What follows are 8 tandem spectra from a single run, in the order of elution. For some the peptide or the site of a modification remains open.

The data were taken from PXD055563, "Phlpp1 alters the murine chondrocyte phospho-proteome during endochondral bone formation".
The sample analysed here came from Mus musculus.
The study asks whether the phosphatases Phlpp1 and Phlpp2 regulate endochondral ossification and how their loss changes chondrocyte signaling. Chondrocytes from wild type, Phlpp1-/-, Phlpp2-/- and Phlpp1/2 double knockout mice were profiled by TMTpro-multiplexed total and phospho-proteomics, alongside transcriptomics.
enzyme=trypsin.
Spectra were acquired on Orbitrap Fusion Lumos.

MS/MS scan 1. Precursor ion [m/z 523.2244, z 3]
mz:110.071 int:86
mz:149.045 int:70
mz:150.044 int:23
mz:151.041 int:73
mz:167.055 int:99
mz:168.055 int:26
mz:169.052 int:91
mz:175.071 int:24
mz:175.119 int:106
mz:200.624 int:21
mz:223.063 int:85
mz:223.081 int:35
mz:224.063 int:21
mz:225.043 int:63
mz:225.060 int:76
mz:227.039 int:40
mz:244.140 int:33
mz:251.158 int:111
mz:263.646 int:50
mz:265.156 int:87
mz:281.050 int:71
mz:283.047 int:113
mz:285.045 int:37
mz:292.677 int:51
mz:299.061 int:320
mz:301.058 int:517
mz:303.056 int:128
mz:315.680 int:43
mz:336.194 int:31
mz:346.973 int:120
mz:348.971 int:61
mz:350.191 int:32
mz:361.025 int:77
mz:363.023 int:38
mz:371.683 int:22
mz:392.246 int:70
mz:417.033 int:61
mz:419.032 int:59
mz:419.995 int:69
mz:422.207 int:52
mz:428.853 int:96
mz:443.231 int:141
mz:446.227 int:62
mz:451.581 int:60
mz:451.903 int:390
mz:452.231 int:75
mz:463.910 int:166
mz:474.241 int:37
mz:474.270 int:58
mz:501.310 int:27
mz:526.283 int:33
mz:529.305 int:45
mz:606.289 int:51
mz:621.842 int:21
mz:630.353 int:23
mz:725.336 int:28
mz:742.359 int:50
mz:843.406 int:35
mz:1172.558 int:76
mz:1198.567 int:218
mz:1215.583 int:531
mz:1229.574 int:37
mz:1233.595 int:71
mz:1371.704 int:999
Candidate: [+304.2071]-SHTS[+79.9663]EGSRS[+79.9663]R
Confidence in the match: favoured
Close rivals: [+304.2071]-SHTS[+79.9663]EGS[+79.9663]RSR (outside chance); [+304.2071]-SHTSEGS[+79.9663]RS[+79.9663]R (outside chance)
The fragments leave the site open.
Taxon: Mus musculus
Explained peaks, assuming the first: 110.071 [imm(H)]; 175.119 [y1]; 200.624 [y3-H3PO4^2]; 244.140 [y2-H3PO4]; 265.156 [b2^2]; 315.680 [b3^2]; 350.191 [b4-H3PO4^2]; 392.246 [b1]; 501.310 [a2]; 529.305 [b2]; 630.353 [b3]

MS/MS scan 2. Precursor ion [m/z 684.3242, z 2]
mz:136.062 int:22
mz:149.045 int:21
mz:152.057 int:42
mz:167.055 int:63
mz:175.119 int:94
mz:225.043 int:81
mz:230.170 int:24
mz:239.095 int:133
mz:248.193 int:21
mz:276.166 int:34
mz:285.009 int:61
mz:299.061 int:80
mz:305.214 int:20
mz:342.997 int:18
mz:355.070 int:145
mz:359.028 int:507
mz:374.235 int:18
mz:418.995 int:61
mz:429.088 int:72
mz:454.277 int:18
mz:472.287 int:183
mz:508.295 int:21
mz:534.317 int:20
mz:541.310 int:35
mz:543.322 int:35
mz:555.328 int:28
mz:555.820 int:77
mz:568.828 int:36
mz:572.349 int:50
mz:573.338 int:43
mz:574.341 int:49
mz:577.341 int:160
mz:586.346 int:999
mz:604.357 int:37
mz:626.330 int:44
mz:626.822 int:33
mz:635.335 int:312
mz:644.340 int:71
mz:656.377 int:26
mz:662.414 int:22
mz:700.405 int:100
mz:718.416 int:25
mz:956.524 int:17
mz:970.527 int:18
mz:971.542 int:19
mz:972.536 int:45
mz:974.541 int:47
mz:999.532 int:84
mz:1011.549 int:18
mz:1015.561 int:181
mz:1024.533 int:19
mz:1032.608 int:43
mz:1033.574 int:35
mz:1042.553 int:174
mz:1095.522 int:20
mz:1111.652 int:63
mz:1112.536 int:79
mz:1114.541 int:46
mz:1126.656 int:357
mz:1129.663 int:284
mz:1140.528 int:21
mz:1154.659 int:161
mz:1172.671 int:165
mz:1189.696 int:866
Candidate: [+304.2071]-S[+79.9663]RTS[+79.9663]PVTR
Confidence in the match: favoured
Close rivals: [+304.2071]-SRT[+79.9663]S[+79.9663]PVTR (outside chance)
The fragments leave the site open.
Taxon: Mus musculus
Explained peaks, assuming the first: 175.119 [y1]; 276.166 [y2]; 305.214 [intact tag]; 454.277 [y4-H2O]; 472.287 [y4]; 541.310 [y5-H3PO4]; 635.335 [precursor-H3PO4^2]

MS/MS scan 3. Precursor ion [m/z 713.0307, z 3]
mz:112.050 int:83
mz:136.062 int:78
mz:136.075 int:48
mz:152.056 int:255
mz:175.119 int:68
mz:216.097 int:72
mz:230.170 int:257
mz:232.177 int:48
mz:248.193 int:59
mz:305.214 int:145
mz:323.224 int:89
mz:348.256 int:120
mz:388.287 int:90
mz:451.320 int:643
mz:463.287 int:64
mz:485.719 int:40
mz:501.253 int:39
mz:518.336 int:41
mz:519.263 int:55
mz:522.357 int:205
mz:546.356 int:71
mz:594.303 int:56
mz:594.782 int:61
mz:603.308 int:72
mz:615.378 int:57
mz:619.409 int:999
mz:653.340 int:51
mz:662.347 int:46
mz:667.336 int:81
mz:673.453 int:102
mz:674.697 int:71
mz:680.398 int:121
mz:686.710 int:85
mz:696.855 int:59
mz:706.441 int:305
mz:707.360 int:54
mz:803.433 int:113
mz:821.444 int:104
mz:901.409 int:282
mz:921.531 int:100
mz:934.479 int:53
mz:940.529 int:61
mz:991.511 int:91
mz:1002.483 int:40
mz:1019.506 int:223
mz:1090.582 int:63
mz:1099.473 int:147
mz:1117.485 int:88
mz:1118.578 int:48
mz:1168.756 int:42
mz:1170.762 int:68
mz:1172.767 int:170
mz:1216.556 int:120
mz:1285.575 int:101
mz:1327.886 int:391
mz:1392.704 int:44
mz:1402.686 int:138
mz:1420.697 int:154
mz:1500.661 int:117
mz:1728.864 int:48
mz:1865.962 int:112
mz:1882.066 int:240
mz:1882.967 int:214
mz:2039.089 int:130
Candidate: [+304.2071]-GRS[+79.9663]TDSEVSQSPAK[+304.2071]
Confidence in the match: uncertain
Close rivals: [+304.2071]-GRSTDS[+79.9663]EVSQSPAK[+304.2071] (outside chance); [+304.2071]-GRST[+79.9663]DSEVSQSPAK[+304.2071] (outside chance)
The fragments leave the site open.
Taxon: Mus musculus
Explained peaks, assuming the first: 216.097 [int. SQ]; 305.214 [intact tag]; 451.320 [y1]; 485.719 [b6-H2O^2]; 518.336 [b2]; 522.357 [y2]; 603.308 [b9-H3PO4^2]; 619.409 [y3]; 706.441 [y4]; 707.360 [precursor-NH3^3]; 803.433 [b5-H3PO4]; 901.409 [b5]; 921.531 [y6]; 1019.506 [b7-H3PO4]; 1099.473 [b7-H2O]; 1117.485 [b7]; 1118.578 [b8-H3PO4]; 1216.556 [b8]; 1285.575 [b9-H2O]; 1420.697 [b11-H3PO4]; 1500.661 [b11-H2O]

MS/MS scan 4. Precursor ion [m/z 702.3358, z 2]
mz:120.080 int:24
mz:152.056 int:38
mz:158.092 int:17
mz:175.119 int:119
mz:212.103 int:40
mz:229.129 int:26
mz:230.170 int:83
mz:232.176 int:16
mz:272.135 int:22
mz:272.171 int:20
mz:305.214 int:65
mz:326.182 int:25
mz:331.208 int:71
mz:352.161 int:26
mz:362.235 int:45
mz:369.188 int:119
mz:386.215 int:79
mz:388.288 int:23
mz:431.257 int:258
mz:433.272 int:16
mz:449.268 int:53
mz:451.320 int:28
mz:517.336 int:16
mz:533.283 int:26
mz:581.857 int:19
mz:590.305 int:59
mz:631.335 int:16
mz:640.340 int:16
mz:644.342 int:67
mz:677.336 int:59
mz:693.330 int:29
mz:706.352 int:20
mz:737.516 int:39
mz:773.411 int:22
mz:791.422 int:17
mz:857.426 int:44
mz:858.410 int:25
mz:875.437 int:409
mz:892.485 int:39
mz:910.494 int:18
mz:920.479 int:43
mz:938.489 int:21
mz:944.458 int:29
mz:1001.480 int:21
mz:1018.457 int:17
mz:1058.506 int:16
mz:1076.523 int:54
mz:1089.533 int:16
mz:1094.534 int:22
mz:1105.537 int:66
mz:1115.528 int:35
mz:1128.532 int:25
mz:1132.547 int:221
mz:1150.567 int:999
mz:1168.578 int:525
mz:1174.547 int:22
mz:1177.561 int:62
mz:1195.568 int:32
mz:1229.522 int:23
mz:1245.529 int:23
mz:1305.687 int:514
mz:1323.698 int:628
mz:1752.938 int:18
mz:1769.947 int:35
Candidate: [+304.2071]-GS[+79.9663]PTSGFPNR
Confidence in the match: secure
Modifications: a TMTpro tag on the N-terminus and phosphorylation on S2
Theoretical neutral mass: 1402.6567 Da
Explained intensity: 27%
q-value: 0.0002
Taxon: Mus musculus
Explained peaks: 120.080 [imm(F)]; 158.092 [y1-NH3]; 175.119 [y1]; 272.135 [y2-NH3]; 305.214 [intact tag]; 362.235 [b1]; 369.188 [y3-NH3]; 386.215 [y3]; 431.257 [b2-H3PO4]; 533.283 [y4]; 590.305 [y5]; 677.336 [y6]; 693.330 [precursor-H2O^2]; 773.411 [b6-H3PO4]; 857.426 [y8-H2O]; 858.410 [y8-NH3]; 875.437 [y8]; 920.479 [b7-H3PO4]; 944.458 [y9-H3PO4]; 1018.457 [b7]

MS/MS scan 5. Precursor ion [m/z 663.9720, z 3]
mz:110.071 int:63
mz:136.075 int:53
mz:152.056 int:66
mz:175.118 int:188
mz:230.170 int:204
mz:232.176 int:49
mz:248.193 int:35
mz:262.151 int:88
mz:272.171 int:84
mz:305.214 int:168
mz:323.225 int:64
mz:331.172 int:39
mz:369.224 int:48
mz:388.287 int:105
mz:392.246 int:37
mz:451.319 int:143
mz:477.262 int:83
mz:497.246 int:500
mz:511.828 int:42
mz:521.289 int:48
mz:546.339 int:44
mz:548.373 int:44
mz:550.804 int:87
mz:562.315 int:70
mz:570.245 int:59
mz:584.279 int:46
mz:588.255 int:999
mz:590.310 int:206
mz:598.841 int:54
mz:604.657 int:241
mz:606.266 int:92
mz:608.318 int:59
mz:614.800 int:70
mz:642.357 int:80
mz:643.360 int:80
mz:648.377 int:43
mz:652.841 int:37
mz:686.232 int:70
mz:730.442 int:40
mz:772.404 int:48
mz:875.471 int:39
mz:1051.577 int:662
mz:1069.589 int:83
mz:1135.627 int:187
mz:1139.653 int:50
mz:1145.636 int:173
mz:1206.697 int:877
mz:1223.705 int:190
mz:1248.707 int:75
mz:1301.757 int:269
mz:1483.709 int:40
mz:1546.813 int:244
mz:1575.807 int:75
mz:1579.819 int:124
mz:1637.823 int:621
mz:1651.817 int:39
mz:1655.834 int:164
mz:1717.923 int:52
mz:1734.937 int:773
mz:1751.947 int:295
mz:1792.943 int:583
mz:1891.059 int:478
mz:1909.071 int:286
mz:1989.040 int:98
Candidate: [+304.2071]-GDK[+304.2071]LS[+79.9663]DPC[+57.0215]S[+79.9663]SR
Confidence in the match: probable
Close rivals: [+304.2071]-GDK[+304.2071]LS[+79.9663]DPC[+57.0215]SS[+79.9663]R (outside chance)
The fragments leave the site open.
Modifications: a TMTpro tag on the N-terminus, a TMTpro tag on K3, phosphorylation on S5, carbamidomethylation on C8 and phosphorylation on S9
Theoretical neutral mass: 1988.8925 Da
Explained intensity: 24%
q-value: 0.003
Taxon: Mus musculus
Explained peaks, assuming the first: 175.118 [y1]; 262.151 [y2]; 305.214 [intact tag]; 331.172 [y3-H3PO4]; 477.262 [b2]; 511.828 [b4^2]; 546.339 [b5-H3PO4^2]; 588.255 [y5-H3PO4]; 652.841 [b6^2]; 686.232 [y5]; 1206.697 [b6-H3PO4]

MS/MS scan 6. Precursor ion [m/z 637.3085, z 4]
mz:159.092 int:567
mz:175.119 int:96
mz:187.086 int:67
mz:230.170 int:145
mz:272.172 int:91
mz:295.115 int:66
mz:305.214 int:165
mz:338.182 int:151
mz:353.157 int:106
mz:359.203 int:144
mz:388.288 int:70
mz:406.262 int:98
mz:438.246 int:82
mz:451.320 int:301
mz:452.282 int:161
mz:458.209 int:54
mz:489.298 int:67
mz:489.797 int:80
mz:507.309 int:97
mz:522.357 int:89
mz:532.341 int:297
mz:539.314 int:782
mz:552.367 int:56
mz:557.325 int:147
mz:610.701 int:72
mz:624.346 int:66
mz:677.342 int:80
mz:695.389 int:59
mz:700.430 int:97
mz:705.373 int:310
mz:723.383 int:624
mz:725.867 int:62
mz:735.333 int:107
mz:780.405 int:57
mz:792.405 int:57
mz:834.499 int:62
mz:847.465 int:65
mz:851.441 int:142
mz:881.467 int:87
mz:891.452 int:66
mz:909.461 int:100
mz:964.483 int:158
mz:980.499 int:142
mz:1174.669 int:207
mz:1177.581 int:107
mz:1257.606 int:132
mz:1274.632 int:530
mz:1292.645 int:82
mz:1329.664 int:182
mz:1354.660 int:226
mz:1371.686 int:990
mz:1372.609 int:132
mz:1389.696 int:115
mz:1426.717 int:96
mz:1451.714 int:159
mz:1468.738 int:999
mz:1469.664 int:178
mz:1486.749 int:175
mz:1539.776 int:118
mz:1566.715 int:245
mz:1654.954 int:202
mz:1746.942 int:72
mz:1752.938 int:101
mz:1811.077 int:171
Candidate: [+304.2071]-TTESWAPPPENVNHRS[+79.9663]PSR
Confidence in the match: secure
Modifications: a TMTpro tag on the N-terminus and phosphorylation on S16
Theoretical neutral mass: 2545.2036 Da
Explained intensity: 52%
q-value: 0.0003
Taxon: Mus musculus
Explained peaks: 159.092 [imm(W)]; 175.119 [y1]; 305.214 [intact tag]; 359.203 [y3]; 406.262 [b1]; 458.209 [y11^3]; 489.298 [b2-H2O]; 507.309 [b2]; 695.389 [a4]; 705.373 [b4-H2O]; 723.383 [b4]; 735.333 [y12^2]; 881.467 [a5]; 891.452 [b5-H2O]; 909.461 [b5]; 980.499 [b6]; 1177.581 [y10-H3PO4]; 1274.632 [y11-H3PO4]; 1371.686 [y12-H3PO4]; 1372.609 [y11]; 1468.738 [y13-H3PO4]; 1469.664 [y12]; 1539.776 [y14-H3PO4]; 1566.715 [y13]

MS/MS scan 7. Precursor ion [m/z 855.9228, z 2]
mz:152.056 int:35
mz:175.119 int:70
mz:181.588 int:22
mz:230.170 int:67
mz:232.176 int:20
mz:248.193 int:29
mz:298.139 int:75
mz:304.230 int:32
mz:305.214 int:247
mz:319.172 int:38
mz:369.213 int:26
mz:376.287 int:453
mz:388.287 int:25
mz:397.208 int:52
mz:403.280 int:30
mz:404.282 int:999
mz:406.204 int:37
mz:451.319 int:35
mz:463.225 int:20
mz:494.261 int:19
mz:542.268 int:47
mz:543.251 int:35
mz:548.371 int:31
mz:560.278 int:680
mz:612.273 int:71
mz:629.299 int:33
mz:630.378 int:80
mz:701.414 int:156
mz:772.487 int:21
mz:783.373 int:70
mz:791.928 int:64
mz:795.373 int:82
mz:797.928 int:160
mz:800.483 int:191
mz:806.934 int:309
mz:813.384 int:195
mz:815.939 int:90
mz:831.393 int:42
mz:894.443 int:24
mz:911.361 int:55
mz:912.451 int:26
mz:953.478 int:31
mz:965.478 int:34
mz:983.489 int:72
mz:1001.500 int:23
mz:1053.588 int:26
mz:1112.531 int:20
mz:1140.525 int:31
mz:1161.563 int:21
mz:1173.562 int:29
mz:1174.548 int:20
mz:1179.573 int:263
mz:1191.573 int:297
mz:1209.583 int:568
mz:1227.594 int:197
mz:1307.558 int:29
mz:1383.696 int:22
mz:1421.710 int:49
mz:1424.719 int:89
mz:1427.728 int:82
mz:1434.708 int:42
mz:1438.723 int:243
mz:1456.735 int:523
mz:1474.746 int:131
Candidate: [+304.2071]-VPEAVPSS[+79.9663]PGSGSR
Confidence in the match: probable
Modifications: a TMTpro tag on the N-terminus and phosphorylation on S8
Theoretical neutral mass: 1709.8310 Da
Explained intensity: 60%
Taxon: Mus musculus
Explained peaks: 175.119 [y1]; 298.139 [int. PEA]; 305.214 [intact tag]; 319.172 [y3]; 376.287 [a1]; 397.208 [int. PEAV]; 404.282 [b1]; 406.204 [y4]; 463.225 [y5]; 494.261 [int. PEAVP]; 542.268 [y6-H2O]; 543.251 [y6-NH3]; 560.278 [y6]; 629.299 [y7-H3PO4]; 630.378 [b3]; 701.414 [b4]; 772.487 [a5]; 800.483 [b5]; 806.934 [precursor-H3PO4^2]; 813.384 [y9-H3PO4]; 911.361 [y9]; 912.451 [y10-H3PO4]; 983.489 [y11-H3PO4]; 1053.588 [b8-H3PO4]; 1112.531 [y12-H3PO4]; 1209.583 [y13-H3PO4]; 1307.558 [y13]

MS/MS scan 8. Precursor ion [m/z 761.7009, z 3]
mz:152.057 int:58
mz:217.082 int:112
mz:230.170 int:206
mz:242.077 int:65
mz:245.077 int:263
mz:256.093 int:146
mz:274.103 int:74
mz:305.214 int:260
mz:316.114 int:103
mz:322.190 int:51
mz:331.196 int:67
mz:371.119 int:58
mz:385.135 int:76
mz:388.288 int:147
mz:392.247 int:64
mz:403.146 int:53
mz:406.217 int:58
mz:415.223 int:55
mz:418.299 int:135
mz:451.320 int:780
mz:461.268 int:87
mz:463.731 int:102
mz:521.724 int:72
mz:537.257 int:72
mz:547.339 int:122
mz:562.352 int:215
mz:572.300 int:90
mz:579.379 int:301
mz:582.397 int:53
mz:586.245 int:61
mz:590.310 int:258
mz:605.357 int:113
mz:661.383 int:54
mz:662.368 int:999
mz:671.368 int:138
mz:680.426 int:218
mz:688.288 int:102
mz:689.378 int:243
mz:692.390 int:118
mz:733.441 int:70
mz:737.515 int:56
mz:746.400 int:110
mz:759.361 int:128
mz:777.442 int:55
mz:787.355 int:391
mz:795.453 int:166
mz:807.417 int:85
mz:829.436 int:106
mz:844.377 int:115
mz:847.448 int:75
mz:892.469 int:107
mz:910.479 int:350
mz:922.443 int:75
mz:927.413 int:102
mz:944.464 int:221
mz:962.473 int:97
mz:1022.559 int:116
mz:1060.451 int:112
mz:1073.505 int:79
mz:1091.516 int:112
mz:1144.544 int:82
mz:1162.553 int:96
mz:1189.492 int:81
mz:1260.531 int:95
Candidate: [+304.2071]-SS[+79.9663]EVGTDEALDDTQK[+304.2071]
Confidence in the match: secure
Modifications: a TMTpro tag on the N-terminus, phosphorylation on S2 and a TMTpro tag on K15
Theoretical neutral mass: 2282.0812 Da
Explained intensity: 59%
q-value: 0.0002
Taxon: Mus musculus
Explained peaks: 217.082 [int. TD]; 245.077 [int. DE]; 256.093 [int. GTD-H2O]; 274.103 [int. GTD]; 305.214 [intact tag]; 316.114 [int. DEA]; 392.247 [b1]; 403.146 [int. GTDE]; 451.320 [y1]; 461.268 [b2-H3PO4]; 562.352 [y2-NH3]; 579.379 [y2]; 590.310 [b3-H3PO4]; 680.426 [y3]; 688.288 [b3]; 689.378 [b4-H3PO4]; 746.400 [b5-H3PO4]; 759.361 [a4]; 777.442 [y4-H2O]; 787.355 [b4]; 795.453 [y4]; 844.377 [b5]; 847.448 [b6-H3PO4]; 892.469 [y5-H2O]; 910.479 [y5]; 927.413 [b6-H2O]; 962.473 [b7-H3PO4]; 1060.451 [b7]; 1091.516 [b8-H3PO4]; 1162.553 [b9-H3PO4]; 1189.492 [b8]; 1260.531 [b9]